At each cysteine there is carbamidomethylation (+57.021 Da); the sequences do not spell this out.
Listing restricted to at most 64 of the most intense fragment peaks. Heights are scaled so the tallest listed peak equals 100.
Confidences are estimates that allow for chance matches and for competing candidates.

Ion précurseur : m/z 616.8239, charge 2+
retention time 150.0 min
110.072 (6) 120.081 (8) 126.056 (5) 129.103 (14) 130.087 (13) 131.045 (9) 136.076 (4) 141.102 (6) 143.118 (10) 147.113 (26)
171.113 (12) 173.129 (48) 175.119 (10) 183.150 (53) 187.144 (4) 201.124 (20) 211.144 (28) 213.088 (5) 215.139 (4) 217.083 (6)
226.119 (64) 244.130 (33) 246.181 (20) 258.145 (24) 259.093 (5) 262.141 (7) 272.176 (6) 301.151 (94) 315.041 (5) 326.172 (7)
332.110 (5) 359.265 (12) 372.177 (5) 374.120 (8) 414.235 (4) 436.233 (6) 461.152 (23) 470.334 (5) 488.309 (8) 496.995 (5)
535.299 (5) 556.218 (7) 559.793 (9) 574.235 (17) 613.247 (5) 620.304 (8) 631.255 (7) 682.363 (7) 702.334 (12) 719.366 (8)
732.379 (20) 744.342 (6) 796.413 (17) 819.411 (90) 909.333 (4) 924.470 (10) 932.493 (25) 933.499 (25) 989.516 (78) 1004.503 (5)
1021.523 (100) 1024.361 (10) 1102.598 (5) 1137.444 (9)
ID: (carb)-SLGLSDEEIVK
Estimated confidence: 99%
Monoisotopic mass: 1231.6296 Da
Error: +3.0 ppm
Backbone bonds with an ion: 9 of 10
Protein's organism: Homo sapiens
Order taken from the database: D6-E7
Annotated peaks:
110.072 (6)[?] 120.081 (8)[?] 126.056 (5)[?] 129.103 (14)[y1-H2O] 130.087 (13)[y1-NH3] 131.045 (9)[b1] 136.076 (4)[?] 141.102 (6)[?] 143.118 (10)[internal LG-CO] 147.113 (26)[y1]
171.113 (12)[internal LG] 173.129 (48)[internal LS-CO] 175.119 (10)[?] 183.150 (53)[?] 187.144 (4)[?] 201.124 (20)[internal LS] 211.144 (28)[?] 213.088 (5)[?] 215.139 (4)[?] 217.083 (6)[?]
226.119 (64)[b2-H2O] 244.130 (33)[b2] 246.181 (20)[y2] 258.145 (24)[internal GLS] 259.093 (5)[internal EE] 262.141 (7)[?] 272.176 (6)[?] 301.151 (94)[b3] 315.041 (5)[?] 326.172 (7)[?]
332.110 (5)[internal SDE] 359.265 (12)[y3] 372.177 (5)[internal EEI] 374.120 (8)[internal DEE] 414.235 (4)[b4] 436.233 (6)[?] 461.152 (23)[internal SDEE] 470.334 (5)[?] 488.309 (8)[y4] 496.995 (5)[?]
535.299 (5)[?] 556.218 (7)[?] 559.793 (9)[?] 574.235 (17)[?] 613.247 (5)[?] 620.304 (8)[?] 631.255 (7)[?] 682.363 (7)[?] 702.334 (12)[?] 719.366 (8)[?]
732.379 (20)[y6] 744.342 (6)[?] 796.413 (17)[?] 819.411 (90)[y7] 909.333 (4)[?] 924.470 (10)[?] 932.493 (25)[y8] 933.499 (25)[y8+i] 989.516 (78)[y9] 1004.503 (5)[?]
1021.523 (100)[?] 1024.361 (10)[?] 1102.598 (5)[y10] 1137.444 (9)[?]

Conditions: The biological material was derived from Homo sapiens. Conditions of this sample: strain: HEK293T; material: cells; method: Q Exactive, data-dependent MS/MS. Digestion: trypsin. Precursors were fragmented using HCD.